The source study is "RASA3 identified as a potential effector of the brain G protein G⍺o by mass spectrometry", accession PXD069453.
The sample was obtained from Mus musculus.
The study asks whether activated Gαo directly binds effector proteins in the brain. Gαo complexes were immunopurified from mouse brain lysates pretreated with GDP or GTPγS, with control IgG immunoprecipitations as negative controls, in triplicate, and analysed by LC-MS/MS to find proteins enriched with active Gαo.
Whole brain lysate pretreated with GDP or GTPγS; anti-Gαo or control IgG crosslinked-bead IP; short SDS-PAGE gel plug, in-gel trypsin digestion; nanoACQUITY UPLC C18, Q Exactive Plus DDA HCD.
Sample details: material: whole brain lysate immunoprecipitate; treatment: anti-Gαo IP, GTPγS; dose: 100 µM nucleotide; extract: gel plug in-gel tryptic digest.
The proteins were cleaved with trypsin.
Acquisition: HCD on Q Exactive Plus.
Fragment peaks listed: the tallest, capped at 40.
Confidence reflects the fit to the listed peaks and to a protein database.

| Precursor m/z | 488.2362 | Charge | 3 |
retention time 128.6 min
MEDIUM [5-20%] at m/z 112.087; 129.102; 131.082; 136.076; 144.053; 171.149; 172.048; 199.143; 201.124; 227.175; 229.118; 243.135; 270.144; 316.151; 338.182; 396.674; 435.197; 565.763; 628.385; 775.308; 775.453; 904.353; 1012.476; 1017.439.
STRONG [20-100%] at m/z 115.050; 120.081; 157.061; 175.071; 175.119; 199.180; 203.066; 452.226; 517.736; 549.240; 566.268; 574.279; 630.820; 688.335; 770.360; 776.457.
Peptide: SDLLLEGFNNYR and a sodium ion in place of a proton (+21.982 Da), position not fixed by the fragments
Chance of being right: 0.90
Next best: -
Protein match: Myosin-10 (Myh10, Q61879)
Protein positions: 297-308
Taxon: Mus musculus
Measured neutral mass: 1461.687 Da
Explained peaks:
y1	175.119
y2	338.182
y3	452.226
y4	566.268
y6	770.360
y8²⁺	517.736
y9²⁺	574.279
y10²⁺	630.820
y11²⁺	688.335
b2	203.066
b3	316.151
y3-NH3	435.197
y4-NH3	549.240
y7-NH3	904.353
y8-NH3	1017.439
y9-NH3²⁺	565.763
a2	175.071
int(LL-CO)	199.180
int(DL-CO)	201.124
int(LL)	227.175
int(DL)	229.118
imm(R-NH3)	112.087
imm(F)	120.081
imm(Y)	136.076